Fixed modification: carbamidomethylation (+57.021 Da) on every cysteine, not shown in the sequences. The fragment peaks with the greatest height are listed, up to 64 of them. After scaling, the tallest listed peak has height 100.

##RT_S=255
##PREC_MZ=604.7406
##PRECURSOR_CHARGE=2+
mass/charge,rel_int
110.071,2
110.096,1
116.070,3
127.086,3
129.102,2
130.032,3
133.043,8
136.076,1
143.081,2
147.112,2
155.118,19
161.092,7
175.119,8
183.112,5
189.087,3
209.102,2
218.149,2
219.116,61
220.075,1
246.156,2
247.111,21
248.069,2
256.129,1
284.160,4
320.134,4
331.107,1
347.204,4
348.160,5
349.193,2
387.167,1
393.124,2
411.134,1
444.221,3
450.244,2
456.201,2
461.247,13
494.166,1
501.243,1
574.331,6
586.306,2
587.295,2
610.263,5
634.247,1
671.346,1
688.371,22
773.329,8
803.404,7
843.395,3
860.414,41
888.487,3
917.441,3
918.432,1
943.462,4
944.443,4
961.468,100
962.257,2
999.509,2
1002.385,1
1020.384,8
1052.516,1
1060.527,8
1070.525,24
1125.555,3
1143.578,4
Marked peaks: 129.102 y1-H2O | 133.043 Imm-C(cam) | 136.076 Imm-Y | 147.112 y1 | 161.092 a2 | 189.087 b2 | 218.149 y2 | 331.107 b3-H2O | 349.193 y3 | 387.167 y6++ | 450.244 y4 | 610.263 y5 | 773.329 y6 | 1002.385 y8-H2O | 1020.384 y8
First choice: TSCSYCTMAK (prob. 0.90)
Modifications: only the fixed ones | Molecular formula: C47H77N13O18S3 | Calculated mass: 1207.4672 Da | Precursor mass error: -0.4 ppm | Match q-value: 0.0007 | Neutral mass: 1207.467 Da | Order not shown by the fragments: T1-S2, C3-S4

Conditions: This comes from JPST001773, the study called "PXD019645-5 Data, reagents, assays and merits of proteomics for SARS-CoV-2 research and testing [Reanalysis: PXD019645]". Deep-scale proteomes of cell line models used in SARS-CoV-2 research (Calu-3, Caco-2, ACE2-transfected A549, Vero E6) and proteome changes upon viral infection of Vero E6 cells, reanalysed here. Protease used: trypsin. The mass spectrometer was Orbitrap Fusion Lumos.